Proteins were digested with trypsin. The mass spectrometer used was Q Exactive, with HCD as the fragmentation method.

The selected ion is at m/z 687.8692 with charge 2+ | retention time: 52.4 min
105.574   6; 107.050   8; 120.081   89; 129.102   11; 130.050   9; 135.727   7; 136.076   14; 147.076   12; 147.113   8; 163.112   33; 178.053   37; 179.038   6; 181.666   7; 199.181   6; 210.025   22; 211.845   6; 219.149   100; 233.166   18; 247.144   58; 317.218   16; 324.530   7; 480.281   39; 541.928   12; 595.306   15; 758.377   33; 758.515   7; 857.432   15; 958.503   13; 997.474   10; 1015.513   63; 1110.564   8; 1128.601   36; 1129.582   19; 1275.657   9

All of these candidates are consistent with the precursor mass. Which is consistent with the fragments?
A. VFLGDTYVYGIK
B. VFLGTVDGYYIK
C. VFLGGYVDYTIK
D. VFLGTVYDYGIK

Option D: VFLGTVYDYGIK.

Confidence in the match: 99%
Ion assignments:
120.08: immonium F
129.10: y1-H2O
136.08: immonium Y
147.11: y1
219.15: a2
247.14: b2
317.22: y3
480.28: y4
595.31: y5
758.38: y6
857.43: y7
958.50: y8
1015.51: y9
1110.56: y10-H2O
1128.60: y10
1275.66: y11